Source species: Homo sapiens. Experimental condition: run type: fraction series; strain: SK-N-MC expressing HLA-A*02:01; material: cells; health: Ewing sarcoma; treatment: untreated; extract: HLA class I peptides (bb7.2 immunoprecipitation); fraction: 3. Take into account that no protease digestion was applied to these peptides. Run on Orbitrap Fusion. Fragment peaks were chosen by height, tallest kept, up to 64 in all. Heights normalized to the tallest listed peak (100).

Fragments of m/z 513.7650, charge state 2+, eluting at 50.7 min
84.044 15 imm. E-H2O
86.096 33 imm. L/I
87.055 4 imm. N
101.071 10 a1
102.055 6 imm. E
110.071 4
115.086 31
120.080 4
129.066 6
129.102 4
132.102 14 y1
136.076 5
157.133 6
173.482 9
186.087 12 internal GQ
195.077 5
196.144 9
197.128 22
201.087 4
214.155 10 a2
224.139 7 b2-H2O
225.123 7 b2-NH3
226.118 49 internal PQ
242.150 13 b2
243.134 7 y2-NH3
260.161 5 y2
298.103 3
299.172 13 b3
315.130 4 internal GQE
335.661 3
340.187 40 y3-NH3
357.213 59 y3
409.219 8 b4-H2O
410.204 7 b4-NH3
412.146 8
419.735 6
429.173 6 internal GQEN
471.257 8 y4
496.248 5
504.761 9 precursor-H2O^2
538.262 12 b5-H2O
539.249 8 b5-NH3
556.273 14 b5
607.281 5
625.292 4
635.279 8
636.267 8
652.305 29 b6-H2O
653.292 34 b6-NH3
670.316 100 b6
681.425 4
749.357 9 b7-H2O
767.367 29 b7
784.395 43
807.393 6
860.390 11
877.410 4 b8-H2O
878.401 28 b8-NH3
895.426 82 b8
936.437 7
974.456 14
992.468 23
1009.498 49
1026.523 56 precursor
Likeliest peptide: QLGQENPQL, secure
Calculated mass: 1025.5142 Da | Precursor mass error: +1.2 ppm | Bond coverage: 6 of 8 | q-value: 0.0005 | Source protein: UV excision repair protein RAD23 homolog A (RAD23A, P54725)